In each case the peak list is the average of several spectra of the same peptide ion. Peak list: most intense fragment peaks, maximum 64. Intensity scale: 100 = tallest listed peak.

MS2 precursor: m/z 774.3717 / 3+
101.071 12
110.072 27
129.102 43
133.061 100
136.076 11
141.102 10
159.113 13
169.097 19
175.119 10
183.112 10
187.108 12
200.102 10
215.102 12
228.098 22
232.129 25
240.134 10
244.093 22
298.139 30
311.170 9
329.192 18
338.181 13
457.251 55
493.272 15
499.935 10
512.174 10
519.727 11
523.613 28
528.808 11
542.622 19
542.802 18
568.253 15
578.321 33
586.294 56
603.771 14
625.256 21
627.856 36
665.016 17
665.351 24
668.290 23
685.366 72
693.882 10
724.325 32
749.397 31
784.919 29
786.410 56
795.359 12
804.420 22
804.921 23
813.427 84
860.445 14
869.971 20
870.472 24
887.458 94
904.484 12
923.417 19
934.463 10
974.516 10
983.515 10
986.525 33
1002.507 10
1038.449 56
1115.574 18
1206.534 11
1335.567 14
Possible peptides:
1) SDDGHLVAQDPAEVTTVEGAGPR [99%]
PTMs: none | Chemical formula: C96H153N29O38 | Backbone bonds with an ion: 17 of 22 | Species: Escherichia coli
Ion assignments:
101.071 12 immonium Q
110.072 27 immonium H
129.102 43 n/a
133.061 100 n/a
136.076 11 n/a
141.102 10 internal PA-CO
159.113 13 n/a
169.097 19 internal PA
175.119 10 y1+
183.112 10 n/a
187.108 12 n/a
200.102 10 internal AQ
215.102 12 n/a
228.098 22 n/a
232.129 25 n/a
240.134 10 n/a
244.093 22 internal QD
298.139 30 internal PAE
311.170 9 n/a
329.192 18 y3+
338.181 13 n/a
457.251 55 y5+
493.272 15 n/a
499.935 10 n/a
512.174 10 b5+
519.727 11 b10++
523.613 28 n/a
528.808 11 n/a
542.622 19 n/a
542.802 18 n/a
568.253 15 b11++
578.321 33 n/a
586.294 56 y6+
603.771 14 b12++
625.256 21 b6+
627.856 36 n/a
665.016 17 n/a
665.351 24 n/a
668.290 23 b13++
685.366 72 y7+
693.882 10 n/a
724.325 32 b7+
749.397 31 n/a
784.919 29 n/a
786.410 56 y8+
795.359 12 b8+
804.420 22 n/a
804.921 23 n/a
813.427 84 n/a
860.445 14 n/a
869.971 20 n/a
870.472 24 n/a
887.458 94 y9+
904.484 12 n/a
923.417 19 b9+
934.463 10 n/a
974.516 10 n/a
983.515 10 n/a
986.525 33 y10+
1002.507 10 y20++
1038.449 56 b10+
1115.574 18 y11+
1206.534 11 b12+
1335.567 14 b13+

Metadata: Material from Escherichia coli was analysed. The spectra were recorded with HCD fragmentation.